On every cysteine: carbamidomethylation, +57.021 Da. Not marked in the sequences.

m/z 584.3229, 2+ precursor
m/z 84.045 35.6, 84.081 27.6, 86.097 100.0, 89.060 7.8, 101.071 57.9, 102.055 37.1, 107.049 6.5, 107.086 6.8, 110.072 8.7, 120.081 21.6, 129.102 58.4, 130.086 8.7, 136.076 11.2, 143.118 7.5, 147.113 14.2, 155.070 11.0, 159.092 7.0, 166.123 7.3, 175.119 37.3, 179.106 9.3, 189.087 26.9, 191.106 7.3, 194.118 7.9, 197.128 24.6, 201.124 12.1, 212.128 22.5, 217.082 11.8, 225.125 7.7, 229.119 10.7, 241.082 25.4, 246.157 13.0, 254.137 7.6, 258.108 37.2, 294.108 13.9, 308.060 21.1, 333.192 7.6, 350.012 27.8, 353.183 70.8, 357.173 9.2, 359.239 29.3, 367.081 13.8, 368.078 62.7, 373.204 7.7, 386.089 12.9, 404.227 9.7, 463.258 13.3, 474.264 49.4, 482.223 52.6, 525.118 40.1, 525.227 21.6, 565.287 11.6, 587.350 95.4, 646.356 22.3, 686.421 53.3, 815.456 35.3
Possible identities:
1. [Gln->pyro-Glu]-QLQEVLDIAR (0.99)
Mods: cyclisation to pyroglutamate on the N-terminus | Chemical formula: C51H86N14O17 | Error: +1.5 ppm | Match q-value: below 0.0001 | Stretches of unproven order: Q1-L2
Ions assigned:
a1 84.045
immonium L/I 86.097
immonium Q 101.071
immonium E 102.055
y1 175.119
a2 197.128
int. EV-CO 201.124
b2 225.125
int. EV 229.119
y2 246.157
int. QE 258.108
b3 353.183
y3 359.239
y8-H2O²⁺ 463.258
y4 474.264
b4 482.223
y5 587.350
y6 686.421
y7 815.456

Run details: Species in the dataset: Homo sapiens and Mus musculus. Conditions of this sample: strain: hiPSC-derived induced neurons; material: induced neurons; time: 3 weeks; extract: postsynaptic density fraction. Proteins were cut into peptides with trypsin. These are HCD spectra acquired on Q Exactive.